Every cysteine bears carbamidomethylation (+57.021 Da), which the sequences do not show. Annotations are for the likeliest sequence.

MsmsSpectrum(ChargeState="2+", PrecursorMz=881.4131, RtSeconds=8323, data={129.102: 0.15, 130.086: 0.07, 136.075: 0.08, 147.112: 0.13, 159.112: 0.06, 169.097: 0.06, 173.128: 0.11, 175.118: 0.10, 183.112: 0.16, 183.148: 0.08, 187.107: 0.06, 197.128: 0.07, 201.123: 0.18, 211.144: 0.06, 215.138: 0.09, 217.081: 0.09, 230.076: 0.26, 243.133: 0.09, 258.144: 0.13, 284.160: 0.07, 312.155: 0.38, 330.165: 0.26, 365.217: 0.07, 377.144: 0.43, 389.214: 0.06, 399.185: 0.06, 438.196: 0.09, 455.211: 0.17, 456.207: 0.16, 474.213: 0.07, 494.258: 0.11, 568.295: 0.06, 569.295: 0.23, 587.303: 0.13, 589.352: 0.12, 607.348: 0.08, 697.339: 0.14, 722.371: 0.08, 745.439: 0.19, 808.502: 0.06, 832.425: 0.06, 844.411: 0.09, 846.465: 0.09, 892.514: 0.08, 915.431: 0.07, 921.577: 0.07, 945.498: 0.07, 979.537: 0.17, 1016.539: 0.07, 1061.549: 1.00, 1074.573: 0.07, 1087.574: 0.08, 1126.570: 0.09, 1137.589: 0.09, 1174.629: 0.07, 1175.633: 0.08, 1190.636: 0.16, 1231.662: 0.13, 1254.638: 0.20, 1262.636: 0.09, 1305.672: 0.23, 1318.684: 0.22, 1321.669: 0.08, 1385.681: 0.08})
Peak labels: 147.112 -> y1 +K; 589.352 -> y5; 745.439 -> y7 +GV; 892.514 -> y8 +F; 979.537 -> y9 +S; 1126.570 -> y10 +M[Oxidation]; 1254.638 -> y12 +GA; 1385.681 -> y13 +M; 230.076 -> b2 +ND; 377.144 -> b3 +F; 129.102 -> y1-H2O; 130.086 -> y1-NH3; 1190.636 -> y12-CH4SO; 1321.669 -> y13-CH4SO; 312.155 -> int SEL-H2O; 330.165 -> int SEL
Putative peptide: NDFMGAM[Oxidation]SFGVSELLK [99%]
Mods: oxidation on M7; Elemental formula: C77H120N18O25S2; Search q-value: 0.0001; From protein: Protein kinase C gamma type (Prkcg, P63318); Residues: 253-268; Residues whose order the peaks leave open: N1-D2, G5-A6, G10-V11, S12-L15

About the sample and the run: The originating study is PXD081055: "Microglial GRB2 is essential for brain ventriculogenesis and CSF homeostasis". Sampled organism(s): Mus musculus. The study asks how loss of the adaptor protein GRB2 in microglia affects brain development and cerebrospinal fluid homeostasis. Whole brains from control (Grb2 fl/fl) mice and hydrocephalic mice with microglia-specific Grb2 deletion (Cx3cr1-Cre Grb2 fl/fl) were compared by label-free proteomics. Experimental condition: material: whole brain; genotype: microglia-specific Grb2 knockout (Cx3cr1-Cre Grb2 fl/fl); health: hydrocephalus. Digested with trypsin. MS/MS on Q Exactive Plus, fragmentation by HCD.